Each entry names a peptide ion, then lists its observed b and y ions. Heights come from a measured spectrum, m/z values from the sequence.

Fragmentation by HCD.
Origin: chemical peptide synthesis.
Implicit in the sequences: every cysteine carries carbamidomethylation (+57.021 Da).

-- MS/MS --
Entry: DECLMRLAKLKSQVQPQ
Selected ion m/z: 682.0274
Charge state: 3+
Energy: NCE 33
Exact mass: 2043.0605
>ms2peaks
147.0764: 0.300 <y_1+>; 244.1292: 1.000 <y_2+>; 245.0768: 0.050 <b_2+>; 403.1702: 0.020 <b_6++>;
405.1075: 0.050 <b_3+>; 518.1915: 0.010 <b_4+>; 615.8203: 0.020 <b_10++>; 679.8678: 0.020 <b_11++>;
723.3838: 0.010 <b_12++>; 787.4131: 0.040 <b_13++>; 805.3331: 0.020 <b_6+>; 814.4418: 0.020 <y_7+>;
836.9473: 0.060 <b_14++>; 900.9766: 0.160 <b_15++>; 918.4172: 0.020 <b_7+>; 989.4543: 0.060 <b_8+>;
1117.5493: 0.020 <b_9+>; 1230.6333: 0.020 <b_10+>

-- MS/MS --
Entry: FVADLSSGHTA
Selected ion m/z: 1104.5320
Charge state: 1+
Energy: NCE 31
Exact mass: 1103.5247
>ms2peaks
247.1441: 0.210 <b_2+>; 328.1616: 0.780 <y_3+>; 385.1830: 0.350 <y_4+>; 433.2082: 0.310 <b_4+>;
472.2150: 0.680 <y_5+>; 546.2922: 0.170 <b_5+>; 559.2471: 0.850 <y_6+>; 672.3311: 0.690 <y_7+>;
787.3581: 0.360 <y_8+>; 858.3952: 0.400 <y_9+>; 914.4366: 1.000 <b_9+>; 1015.4843: 0.650 <b_10+>

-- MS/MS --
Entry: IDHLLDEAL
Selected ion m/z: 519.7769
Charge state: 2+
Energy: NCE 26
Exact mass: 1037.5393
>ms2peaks
132.1019: 0.740 <y_1+>; 203.1390: 0.300 <y_2+>; 229.1183: 0.020 <b_2+>; 332.1816: 0.010 <y_3+>;
354.1898: 0.050 <b_6++>; 366.1772: 0.090 <b_3+>; 418.7111: 0.120 <b_7++>; 454.2296: 0.120 <b_8++>;
479.2613: 0.180 <b_4+>; 592.3453: 0.170 <b_5+>; 707.3723: 0.240 <b_6+>; 836.4149: 0.780 <b_7+>;
907.4520: 1.000 <b_8+>; 925.4625: 0.020 <y_8+>

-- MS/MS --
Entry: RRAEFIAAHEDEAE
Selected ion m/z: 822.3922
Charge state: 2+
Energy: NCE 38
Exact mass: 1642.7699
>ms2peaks
148.0604: 0.070 <y_1+>; 219.0975: 0.040 <y_2+>; 313.2095: 0.030 <b_2+>; 422.7430: 0.130 <b_7++>;
458.2616: 0.150 <b_8++>; 513.2892: 0.090 <b_4+>; 526.7911: 0.190 <b_9++>; 591.3123: 0.230 <b_10++>;
648.8258: 1.000 <b_11++>; 660.3576: 0.060 <b_5+>; 713.3471: 0.220 <b_12++>; 729.2686: 0.090 <y_6+>;
748.8657: 0.050 <b_13++>; 773.4417: 0.040 <b_6+>; 800.3057: 0.020 <y_7+>; 844.4788: 0.070 <b_7+>;
915.5159: 0.130 <b_8+>

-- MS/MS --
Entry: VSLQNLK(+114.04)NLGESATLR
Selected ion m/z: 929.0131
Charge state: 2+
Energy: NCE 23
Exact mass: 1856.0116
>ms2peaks
175.1190: 0.300 <y_1+>; 389.2507: 0.210 <y_3+>; 428.2504: 0.160 <b_4+>; 460.2878: 0.140 <y_4+>;
542.2933: 0.210 <b_5+>; 547.3198: 0.450 <y_5+>; 655.3774: 0.180 <b_6+>; 676.3624: 0.180 <y_6+>;
715.3915: 0.230 <y_12++>; 733.3839: 1.000 <y_7+>; 779.4208: 0.470 <y_13++>; 835.9628: 0.690 <y_14++>;
846.4680: 0.290 <y_8+>; 879.4789: 0.280 <y_15++>; 897.5153: 0.550 <b_7+>; 960.5109: 0.950 <y_9+>;
1011.5582: 0.120 <b_8+>; 1124.6422: 0.520 <b_9+>; 1181.6637: 0.120 <b_10+>; 1202.6488: 0.730 <y_10+>;
1310.7063: 0.120 <b_11+>; 1315.7328: 0.270 <y_11+>; 1429.7758: 0.460 <y_12+>; 1557.8344: 0.120 <y_13+>

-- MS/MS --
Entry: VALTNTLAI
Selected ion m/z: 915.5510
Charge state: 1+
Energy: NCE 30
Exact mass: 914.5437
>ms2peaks
132.1019: 0.095 <y_1+>; 171.1128: 0.176 <b_2+>; 203.1390: 0.189 <y_2+>; 284.1969: 0.378 <b_3+>;
385.2445: 0.567 <b_4+>; 499.2875: 0.095 <b_5+>; 600.3351: 1.000 <b_6+>; 713.4192: 0.284 <b_7+>;
784.4564: 0.162 <b_8+>